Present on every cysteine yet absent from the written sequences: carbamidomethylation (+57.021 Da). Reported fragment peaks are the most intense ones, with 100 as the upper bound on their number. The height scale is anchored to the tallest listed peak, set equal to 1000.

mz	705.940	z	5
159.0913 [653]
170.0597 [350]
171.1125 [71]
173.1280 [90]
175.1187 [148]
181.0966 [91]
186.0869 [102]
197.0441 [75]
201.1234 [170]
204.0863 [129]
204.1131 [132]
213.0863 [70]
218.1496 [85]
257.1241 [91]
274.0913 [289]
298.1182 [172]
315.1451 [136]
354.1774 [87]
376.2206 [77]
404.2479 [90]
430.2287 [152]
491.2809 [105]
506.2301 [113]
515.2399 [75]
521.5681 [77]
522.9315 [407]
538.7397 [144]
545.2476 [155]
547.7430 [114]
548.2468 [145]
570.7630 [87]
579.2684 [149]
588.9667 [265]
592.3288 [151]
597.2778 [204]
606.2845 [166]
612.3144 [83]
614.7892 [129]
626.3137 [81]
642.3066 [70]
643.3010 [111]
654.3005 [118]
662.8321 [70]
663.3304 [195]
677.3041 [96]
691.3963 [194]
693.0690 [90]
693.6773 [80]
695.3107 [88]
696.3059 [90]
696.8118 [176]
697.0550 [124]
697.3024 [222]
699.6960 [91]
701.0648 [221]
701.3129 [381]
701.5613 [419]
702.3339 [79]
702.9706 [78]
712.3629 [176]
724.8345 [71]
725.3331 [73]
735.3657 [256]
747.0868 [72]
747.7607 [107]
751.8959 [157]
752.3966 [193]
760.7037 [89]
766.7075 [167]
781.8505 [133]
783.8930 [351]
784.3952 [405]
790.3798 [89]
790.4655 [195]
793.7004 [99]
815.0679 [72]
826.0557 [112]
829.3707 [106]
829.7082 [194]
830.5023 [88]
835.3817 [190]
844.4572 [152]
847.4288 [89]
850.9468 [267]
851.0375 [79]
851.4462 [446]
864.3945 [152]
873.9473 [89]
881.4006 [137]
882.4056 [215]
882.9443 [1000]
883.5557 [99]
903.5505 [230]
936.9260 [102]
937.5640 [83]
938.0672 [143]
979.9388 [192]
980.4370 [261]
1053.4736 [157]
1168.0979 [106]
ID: LSSAHNGGSAFGAAGYGGAQPTPPM(+15.99)PTRPVSFHER
Reliability: 90%
Chemical formula: C153H229N47O48S | Intensity explained: 40% | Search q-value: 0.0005 | Measured neutral mass: 3524.664 Da | Order not fixed by the main ion series: L1-S2, S3-A10, G12-A13, A19-Q20, P21-T22, P24-E34
Fragment assignments:
y1 175.1187
y12++ 735.3657
y13++ 783.8930
y13+++ 522.9315
y15++ 882.9443
y15+++ 588.9667
y21+++ 766.7075
y22+++ 790.3798
b2 201.1234
b10 882.4056
b11++ 515.2399
b13++ 579.2684
b14++ 614.7892
b15++ 643.3010
b16++ 724.8345
b18++ 781.8505
b20++ 881.4006
b22++ 980.4370
y13-CH4SO++ 751.8959
y15-CH4SO++ 850.9468
y15-H2O++ 873.9473
b10-H2O 864.3945
b11-H2O++ 506.2301
b13-NH3++ 570.7630
a2 173.1280
p-H2O^5 702.3339
int. GGA 186.0869
int. GAQ 257.1241
int. GAQP 354.1774
b16++ M+1 725.3331
y13-CH4SO++ M+1 752.3966
y13++ M+1 784.3952
y15-CH4SO++ M+1 851.4462

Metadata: Proteolysis: trypsin. Fragmentation method: HCD.